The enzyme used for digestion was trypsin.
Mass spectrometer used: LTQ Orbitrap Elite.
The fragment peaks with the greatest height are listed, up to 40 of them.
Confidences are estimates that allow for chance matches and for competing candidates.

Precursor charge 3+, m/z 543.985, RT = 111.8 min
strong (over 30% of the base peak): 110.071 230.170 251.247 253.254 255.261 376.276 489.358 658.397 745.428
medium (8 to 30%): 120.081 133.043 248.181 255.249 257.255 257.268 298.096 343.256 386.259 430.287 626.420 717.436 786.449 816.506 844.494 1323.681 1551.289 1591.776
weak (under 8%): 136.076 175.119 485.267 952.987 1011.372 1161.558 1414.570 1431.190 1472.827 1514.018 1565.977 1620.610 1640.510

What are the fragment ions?
376.276 [y1] | 489.358 [y2] | 626.420 [y3] | 786.449 [y4] | 343.256 [b1] | 430.287 [b2] | 658.397 [b4] | 745.428 [b5] | 844.494 [b6] | 717.436 [a5] | 816.506 [a6] | 298.096 [internal C[+57.0215]H] | 110.071 [imm(H)] | 133.043 [imm(C(cam))] | 230.170 [whole tag]

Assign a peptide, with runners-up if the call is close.
[+229.1629]-LSLDSVC[+57.0215]HLK[+229.1629] (prob. 0.99)

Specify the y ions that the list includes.
y1, y2, y3 and y4.

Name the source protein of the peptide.
Galectin domain-containing protein (MGAL_10B059575, A0A8B6H8S0), residues 534 to 543; it is shared, with other genes numbering 1.